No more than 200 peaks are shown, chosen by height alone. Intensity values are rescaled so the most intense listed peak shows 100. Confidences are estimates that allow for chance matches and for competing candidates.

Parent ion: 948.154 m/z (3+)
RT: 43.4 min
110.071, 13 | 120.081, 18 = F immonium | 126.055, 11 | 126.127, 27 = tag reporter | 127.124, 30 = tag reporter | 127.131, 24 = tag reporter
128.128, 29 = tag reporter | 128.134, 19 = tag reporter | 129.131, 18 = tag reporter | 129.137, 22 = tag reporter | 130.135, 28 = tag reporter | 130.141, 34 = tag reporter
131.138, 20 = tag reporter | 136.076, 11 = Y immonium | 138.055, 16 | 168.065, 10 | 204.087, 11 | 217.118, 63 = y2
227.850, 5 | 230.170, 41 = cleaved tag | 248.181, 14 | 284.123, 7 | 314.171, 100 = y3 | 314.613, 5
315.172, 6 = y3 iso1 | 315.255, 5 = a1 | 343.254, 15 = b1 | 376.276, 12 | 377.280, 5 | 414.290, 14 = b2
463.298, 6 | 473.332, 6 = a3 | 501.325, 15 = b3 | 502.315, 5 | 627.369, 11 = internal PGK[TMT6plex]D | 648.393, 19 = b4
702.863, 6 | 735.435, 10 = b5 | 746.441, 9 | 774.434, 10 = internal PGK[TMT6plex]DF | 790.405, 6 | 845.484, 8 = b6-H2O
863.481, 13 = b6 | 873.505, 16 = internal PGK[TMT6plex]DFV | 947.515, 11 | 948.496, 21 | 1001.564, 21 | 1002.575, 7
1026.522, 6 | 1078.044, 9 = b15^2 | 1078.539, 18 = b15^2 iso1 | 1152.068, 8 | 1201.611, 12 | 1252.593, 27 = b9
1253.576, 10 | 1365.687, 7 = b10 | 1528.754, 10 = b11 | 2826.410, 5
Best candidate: [TMT6plex]-IASFSQNC[Carbamidomethyl]DIYPGK[TMT6plex]DFVQPPT (prob. 99%)
Bond coverage: 12 of 20
Protein match: Kininogen-1 (KNG1, P01042)
Residues: 241-261
Protein's organism: Homo sapiens
Peptide ends: one end was not made by the enzyme
Order taken from the database: N7-D9, P12-D15, F16-Q18, P20-T21

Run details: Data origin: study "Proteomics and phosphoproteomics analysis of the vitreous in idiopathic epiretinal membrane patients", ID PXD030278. Organism of origin: Homo sapiens. The protein sample was treated with trypsin for digestion. For these measurements the instrument was Orbitrap Exploris 480 and fragmentation was done by HCD.